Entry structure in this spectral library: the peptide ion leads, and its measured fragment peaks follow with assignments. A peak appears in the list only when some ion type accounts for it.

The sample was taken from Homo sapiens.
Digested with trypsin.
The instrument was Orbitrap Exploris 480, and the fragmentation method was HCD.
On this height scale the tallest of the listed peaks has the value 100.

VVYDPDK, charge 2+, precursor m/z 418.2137
359.19	100 (y3)
171.15	78 (a2)
637.28	34 (y5)
147.11	23 (y1)
136.08	22 (Y immonium)
199.14	17 (b2)
213.09	13 (int. DP)
736.35	13 (y6)
129.10	13 (y1-H2O)
262.14	13 (y2)
474.22	12 (y4)
130.09	9 (y1-NH3)
341.18	7 (y3-H2O)
185.09	4 (int. DP-CO)
279.10	3 (int. YD)
244.13	2 (y2-H2O)
328.12	2 (int. DPD)
456.21	2 (y4-H2O)
Probability: 99%

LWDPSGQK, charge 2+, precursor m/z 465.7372
516.28	100 (y5)
631.31	57 (y6)
272.18	42 (a2)
159.09	32 (W immonium)
817.39	22 (y7)
129.10	17 (y1-H2O)
419.22	15 (y4)
147.11	15 (y1)
332.19	12 (y3)
370.17	10 (int. PSGQ)
Probability: 99%